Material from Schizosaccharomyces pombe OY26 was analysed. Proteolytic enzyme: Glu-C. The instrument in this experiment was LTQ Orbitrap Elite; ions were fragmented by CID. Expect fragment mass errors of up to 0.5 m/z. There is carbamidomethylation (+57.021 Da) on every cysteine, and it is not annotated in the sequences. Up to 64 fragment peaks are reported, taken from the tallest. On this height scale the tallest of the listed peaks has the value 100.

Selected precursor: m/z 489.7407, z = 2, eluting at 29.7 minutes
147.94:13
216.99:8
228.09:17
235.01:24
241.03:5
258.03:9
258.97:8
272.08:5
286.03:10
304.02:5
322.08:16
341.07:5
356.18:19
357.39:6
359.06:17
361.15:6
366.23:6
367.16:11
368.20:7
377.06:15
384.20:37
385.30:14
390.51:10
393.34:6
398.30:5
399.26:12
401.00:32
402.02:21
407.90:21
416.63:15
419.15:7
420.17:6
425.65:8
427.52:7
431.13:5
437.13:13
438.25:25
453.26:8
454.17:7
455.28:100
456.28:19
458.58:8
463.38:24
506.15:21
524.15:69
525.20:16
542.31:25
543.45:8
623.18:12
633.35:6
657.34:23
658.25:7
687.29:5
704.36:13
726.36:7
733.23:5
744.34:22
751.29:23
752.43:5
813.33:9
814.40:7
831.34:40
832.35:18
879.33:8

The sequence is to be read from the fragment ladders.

The precursor, m/z 489.7407 with charge state 2+, has neutral mass 977.467 Da.

y-ion series, C-terminus onward, starting at 19.018 (water plus a proton):
y1 147.94: +128.92 = E
y2 235.01: +87.07 = S
y3 322.08: +87.07 = S
y4 437.13: +115.05 = D
y5 524.15: +87.02 = S
y6 623.18: +99.03 = V
y7 751.29: +128.11 = K/Q
y8 879.33: +128.04 = K/Q
Mass difference, last y ion to MH+: 99.14 = V

b-ion ladder, read starting at the N-terminus, from a single proton (1.007):
b2 228.09: +227.08 = possibly A + R, or K/Q + V, or L/I + N (order not shown)
b3 356.18: +128.09 = K/Q
b4 455.28: +99.10 = V
b5 542.31: +87.03 = S
b6 657.34: +115.03 = D
b7 744.34: +87.00 = S
b8 831.34: +87.00 = S
Last b ion to whole peptide (MH+, less water): 129.12 = E

The matched sequence, VKQVSDSSE, has a theoretical mass of 977.467 Da. The ladders do not distinguish K from Q.

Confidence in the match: high, 99%
Assignments: 147.94 [y1] | 228.09 [b2] | 235.01 [y2] | 304.02 [y3-H2O] | 322.08 [y3] | 356.18 [b3] | 419.15 [y4-H2O] | 437.13 [y4] | 438.25 [b4-NH3] | 455.28 [b4] | 456.28 [b4+i] | 506.15 [y5-H2O] | 524.15 [y5] | 525.20 [y5+i] | 542.31 [b5] | 543.45 [b5+i] | 623.18 [y6] | 657.34 [b6] | 658.25 [b6+i] | 726.36 [b7-H2O] | 733.23 [y7-H2O] | 744.34 [b7] | 751.29 [y7] | 752.43 [y7+i] | 813.33 [b8-H2O] | 831.34 [b8] | 832.35 [b8+i] | 879.33 [y8]